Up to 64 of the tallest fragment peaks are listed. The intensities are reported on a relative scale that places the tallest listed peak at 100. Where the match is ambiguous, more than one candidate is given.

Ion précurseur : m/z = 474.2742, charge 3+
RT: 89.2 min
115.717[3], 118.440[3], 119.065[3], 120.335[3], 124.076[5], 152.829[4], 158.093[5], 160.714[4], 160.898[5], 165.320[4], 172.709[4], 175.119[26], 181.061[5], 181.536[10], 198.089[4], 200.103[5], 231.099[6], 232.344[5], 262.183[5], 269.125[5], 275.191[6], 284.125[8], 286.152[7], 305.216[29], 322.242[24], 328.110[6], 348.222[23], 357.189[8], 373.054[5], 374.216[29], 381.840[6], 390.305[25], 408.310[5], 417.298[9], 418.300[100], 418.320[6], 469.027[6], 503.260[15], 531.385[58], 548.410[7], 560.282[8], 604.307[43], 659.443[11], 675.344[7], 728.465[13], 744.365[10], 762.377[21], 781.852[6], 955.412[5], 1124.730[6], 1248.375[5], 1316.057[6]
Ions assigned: 175.119: y1, 374.216: y3, 503.260: y4, 604.307: y5, 675.344: y6, 762.377: y7, 418.300: b1, 531.385: b2, 659.443: b3, 158.093: y1-17, 286.152: y2-17, 357.189: y3-17, 744.365: y7-18, 728.465: b4-18, 390.305: a1, 200.103: int AQ, 231.099: int TE, 305.216: intact tag
ID: (+304.21)-LLQSATEAQR
Probability correct: 0.99
Intensity explained: 66%; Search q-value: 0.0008; Protein: BMP/retinoic acid-inducible neural-specific protein 1 (Brinp1, Q920P3)

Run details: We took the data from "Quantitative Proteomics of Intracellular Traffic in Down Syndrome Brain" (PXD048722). Species: Mus musculus. The study asks whether chronic fluoxetine treatment in young adulthood changes the synaptic proteome of the cerebral cortex in the Ts65Dn Down syndrome mouse model compared with euploid littermates. Male trisomic and euploid mice received fluoxetine or water from 28 to 88 days of age (4 per group), and synaptic fractions were compared by multiplexed quantitative proteomics. The proteins had been digested by trypsin. Tandem mass spectra were obtained on Orbitrap Fusion.